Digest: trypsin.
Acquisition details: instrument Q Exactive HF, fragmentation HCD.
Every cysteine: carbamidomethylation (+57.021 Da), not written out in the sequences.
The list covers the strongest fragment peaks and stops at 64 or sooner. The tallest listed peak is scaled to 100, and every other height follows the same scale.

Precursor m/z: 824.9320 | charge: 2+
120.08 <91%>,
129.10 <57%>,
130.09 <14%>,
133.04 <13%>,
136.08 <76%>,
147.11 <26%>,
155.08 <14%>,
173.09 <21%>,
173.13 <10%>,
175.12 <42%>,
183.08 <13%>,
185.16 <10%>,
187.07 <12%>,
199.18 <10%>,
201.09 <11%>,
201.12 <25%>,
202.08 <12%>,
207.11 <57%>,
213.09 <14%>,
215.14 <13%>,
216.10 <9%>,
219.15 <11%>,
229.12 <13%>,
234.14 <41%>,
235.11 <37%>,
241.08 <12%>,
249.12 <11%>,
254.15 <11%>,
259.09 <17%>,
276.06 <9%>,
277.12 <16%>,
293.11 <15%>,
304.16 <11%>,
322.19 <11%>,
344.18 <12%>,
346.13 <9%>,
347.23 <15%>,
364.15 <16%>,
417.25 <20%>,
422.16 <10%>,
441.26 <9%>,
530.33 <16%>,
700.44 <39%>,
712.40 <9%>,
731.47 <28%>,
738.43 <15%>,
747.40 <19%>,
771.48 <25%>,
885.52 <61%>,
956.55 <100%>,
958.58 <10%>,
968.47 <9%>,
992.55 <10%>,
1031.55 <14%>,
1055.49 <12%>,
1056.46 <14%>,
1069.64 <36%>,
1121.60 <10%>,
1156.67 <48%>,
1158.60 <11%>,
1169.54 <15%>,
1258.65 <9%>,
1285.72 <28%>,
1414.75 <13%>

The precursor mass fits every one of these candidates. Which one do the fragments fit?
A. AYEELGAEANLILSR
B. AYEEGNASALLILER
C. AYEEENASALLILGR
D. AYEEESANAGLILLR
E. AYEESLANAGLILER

The answer is AYEESLANAGLILER, option E.

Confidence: very strong, 99%
Peak identities: 136.08 imm(Y); 173.13 int SL-CO; 175.12 y1; 201.12 int SL; 207.11 a2; 235.11 b2; 241.08 int EE-H2O; 259.09 int EE; 293.11 int YE; 304.16 y2; 346.13 int EES; 364.15 b3; 417.25 y3; 422.16 int YEE; 530.33 y4; 700.44 y6; 771.48 y7; 885.52 y8; 956.55 y9; 1069.64 y10; 1156.67 y11; 1285.72 y12; 1414.75 y13